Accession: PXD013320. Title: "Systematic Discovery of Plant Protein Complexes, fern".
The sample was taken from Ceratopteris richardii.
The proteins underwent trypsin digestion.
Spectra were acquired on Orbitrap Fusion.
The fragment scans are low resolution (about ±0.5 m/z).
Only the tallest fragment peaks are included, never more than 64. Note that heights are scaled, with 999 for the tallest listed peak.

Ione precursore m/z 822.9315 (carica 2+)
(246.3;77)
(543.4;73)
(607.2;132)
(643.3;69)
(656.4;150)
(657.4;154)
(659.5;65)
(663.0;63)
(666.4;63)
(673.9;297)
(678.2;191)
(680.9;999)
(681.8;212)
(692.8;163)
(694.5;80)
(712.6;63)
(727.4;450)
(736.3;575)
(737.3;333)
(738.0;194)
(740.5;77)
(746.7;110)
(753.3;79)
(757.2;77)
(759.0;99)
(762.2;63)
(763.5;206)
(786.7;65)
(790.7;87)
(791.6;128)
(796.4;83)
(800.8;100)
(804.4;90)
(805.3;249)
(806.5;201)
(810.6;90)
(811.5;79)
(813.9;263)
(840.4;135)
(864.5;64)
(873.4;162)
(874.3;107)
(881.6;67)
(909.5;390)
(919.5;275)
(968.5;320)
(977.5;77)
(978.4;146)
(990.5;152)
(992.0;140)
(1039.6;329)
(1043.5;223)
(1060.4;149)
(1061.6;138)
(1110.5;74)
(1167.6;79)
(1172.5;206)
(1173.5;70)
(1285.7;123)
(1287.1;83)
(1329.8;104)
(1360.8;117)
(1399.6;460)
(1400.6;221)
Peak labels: 246.3 -> y_2+, 659.5 -> b_6+, 692.8 -> y_12++, 736.3 -> y_6+, 737.3 -> y_6+ iso1, 813.9 -> precursor-H2O++, 873.4 -> y_7+, 874.3 -> y_7+ iso1, 881.6 -> a_8+, 909.5 -> b_8+, 1043.5 -> y_9+, 1172.5 -> y_10+, 1173.5 -> y_10+ iso1, 1285.7 -> y_11+, 1399.6 -> b_12+, 1400.6 -> b_12+ iso1
Suggested sequence: IFVIEGLHPMFDAR
Reliability: confident
Modified residues: none
Formula: C77H117N19O19S
Share of listed intensity explained: 32%
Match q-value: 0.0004
Protein match: Phosphoribulokinase (KP509_37G044300, A0A8T2Q8H4)
Protein positions: 183-196
Stretches of unproven order: I1-F2, P9-D12, A13-R14